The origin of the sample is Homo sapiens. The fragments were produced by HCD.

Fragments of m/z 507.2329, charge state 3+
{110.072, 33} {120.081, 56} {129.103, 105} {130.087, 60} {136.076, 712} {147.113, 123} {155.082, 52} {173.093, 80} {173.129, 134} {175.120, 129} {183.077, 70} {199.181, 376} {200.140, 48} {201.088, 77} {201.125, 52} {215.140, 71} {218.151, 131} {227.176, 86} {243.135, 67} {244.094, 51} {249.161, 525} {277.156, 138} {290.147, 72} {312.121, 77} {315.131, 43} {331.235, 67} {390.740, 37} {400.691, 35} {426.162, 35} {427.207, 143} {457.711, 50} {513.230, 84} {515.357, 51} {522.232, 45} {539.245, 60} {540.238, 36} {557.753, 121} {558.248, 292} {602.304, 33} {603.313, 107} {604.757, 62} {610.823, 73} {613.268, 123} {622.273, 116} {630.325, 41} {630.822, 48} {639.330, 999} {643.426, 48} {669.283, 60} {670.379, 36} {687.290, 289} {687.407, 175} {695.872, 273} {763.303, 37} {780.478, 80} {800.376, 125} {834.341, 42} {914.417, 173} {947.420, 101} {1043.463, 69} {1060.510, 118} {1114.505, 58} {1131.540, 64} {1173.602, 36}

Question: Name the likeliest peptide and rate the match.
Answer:
- YLEAENLEMHDR | 0.99

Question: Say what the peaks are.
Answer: Imm-H at 110.072, Imm-Y at 136.076, int(EA-CO) at 173.093, y1+ at 175.120, int(EA-H2O) at 183.077, int(EA) at 201.088, int(LE-CO) at 215.140, int(LE) at 243.135, int(EN) at 244.094, a2+ at 249.161, b2+ at 277.156, y2+ at 290.147, int(AEN) at 315.131, y6++ at 400.691, y3+ at 427.207, y7++ at 457.711, y8-H2O++ at 513.230, y8++ at 522.232, y4-H2O+ at 540.238, y9++ at 557.753, y4+ at 558.248, y10-H2O++ at 613.268, y10++ at 622.273, y5-H2O+ at 669.283, y5+ at 687.290, y6+ at 800.376, y7+ at 914.417, y8+ at 1043.463, y9+ at 1114.505

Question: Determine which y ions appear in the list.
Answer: y1, y2, y3, y4, y5, y6, y7, y8, y9 and y10.

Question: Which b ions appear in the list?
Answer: b2.